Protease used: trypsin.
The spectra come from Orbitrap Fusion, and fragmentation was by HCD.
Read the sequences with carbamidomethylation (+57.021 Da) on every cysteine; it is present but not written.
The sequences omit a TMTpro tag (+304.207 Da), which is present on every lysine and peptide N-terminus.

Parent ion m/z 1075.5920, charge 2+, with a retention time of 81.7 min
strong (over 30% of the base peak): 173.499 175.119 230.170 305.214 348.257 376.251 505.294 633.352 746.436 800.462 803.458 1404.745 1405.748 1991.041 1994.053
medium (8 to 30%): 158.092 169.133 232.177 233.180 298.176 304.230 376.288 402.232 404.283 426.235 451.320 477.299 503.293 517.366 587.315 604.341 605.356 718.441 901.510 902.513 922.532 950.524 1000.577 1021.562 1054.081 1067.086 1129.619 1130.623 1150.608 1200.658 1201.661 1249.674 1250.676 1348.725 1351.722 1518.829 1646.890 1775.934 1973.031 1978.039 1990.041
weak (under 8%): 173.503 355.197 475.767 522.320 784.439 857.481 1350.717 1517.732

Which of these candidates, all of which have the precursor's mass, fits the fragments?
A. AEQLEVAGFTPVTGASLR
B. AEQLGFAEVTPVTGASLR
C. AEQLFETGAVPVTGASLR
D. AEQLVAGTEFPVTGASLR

B = AEQLGFAEVTPVTGASLR.

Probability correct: 99%
Peak identities:
| m/z | ion |
|---|---|
| 175.119 | y1 |
| 503.293 | y5 |
| 604.341 | y6 |
| 800.462 | y8 |
| 901.510 | y9 |
| 1000.577 | y10 |
| 1129.619 | y11 |
| 1200.658 | y12 |
| 1404.745 | y14 |
| 376.251 | b1 |
| 505.294 | b2 |
| 633.352 | b3 |
| 746.436 | b4 |
| 803.458 | b5 |
| 950.524 | b6 |
| 1021.562 | b7 |
| 1150.608 | b8 |
| 1249.674 | b9 |
| 1350.717 | b10 |
| 1775.934 | b15 |
| 158.092 | y1-NH3 |
| 587.315 | y6-NH3 |
| 348.257 | a1 |
| 477.299 | a2 |
| 605.356 | a3 |
| 718.441 | a4 |
| 922.532 | a6 |
| 1067.086 | p-NH3²⁺ |
| 298.176 | internal VTP |
| 355.197 | internal PVTG |
| 426.235 | internal PVTGA |
| 305.214 | whole tag |
| 902.513 | y9 iso1 |
| 1201.661 | y12 iso1 |
| 1250.676 | b9 iso1 |